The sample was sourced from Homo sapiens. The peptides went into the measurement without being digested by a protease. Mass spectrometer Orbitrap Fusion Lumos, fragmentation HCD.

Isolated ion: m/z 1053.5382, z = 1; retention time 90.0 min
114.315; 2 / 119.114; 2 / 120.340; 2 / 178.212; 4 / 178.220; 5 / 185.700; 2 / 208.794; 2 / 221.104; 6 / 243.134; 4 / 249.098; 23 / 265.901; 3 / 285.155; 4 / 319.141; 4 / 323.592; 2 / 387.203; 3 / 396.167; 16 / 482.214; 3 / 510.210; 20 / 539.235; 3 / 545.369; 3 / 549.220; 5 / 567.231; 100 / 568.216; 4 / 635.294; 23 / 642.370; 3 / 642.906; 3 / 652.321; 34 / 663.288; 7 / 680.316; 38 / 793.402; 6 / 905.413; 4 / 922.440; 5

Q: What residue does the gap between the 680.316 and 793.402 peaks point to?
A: Measured gap 113.086 versus residue mass 113.084: a match to leucine or isoleucine (L/I).

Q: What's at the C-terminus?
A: It is leucine or isoleucine (L/I).

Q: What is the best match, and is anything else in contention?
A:
1) [Gln->pyro-Glu]-QHFNGLLEI | firm

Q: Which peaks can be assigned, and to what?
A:
mz,ion
221.104,a2+
243.134,y2-H2O+
249.098,b2+
285.155,internal-NGL
319.141,internal-FNG
396.167,b3+
482.214,a4+
510.210,b4+
539.235,a5+
549.220,b5-H2O+
567.231,b5+
652.321,a6+
663.288,b6-NH3+
680.316,b6+
793.402,b7+
905.413,b8-NH3+
922.440,b8+

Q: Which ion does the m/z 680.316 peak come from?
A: m/z 680.316, ion b6+, the first 6 residues (QHFNGL), charge 1+.

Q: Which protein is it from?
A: Transportin-3 (TNPO3, Q9Y5L0), residues 536 to 544.

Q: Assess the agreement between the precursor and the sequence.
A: The calculated m/z comes out at 1053.5364, for an error of +1.7 ppm.

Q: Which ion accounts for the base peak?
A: Ion: b5+. m/z: 567.231. Corresponds to the first 5 residues (QHFNG), charge 1+.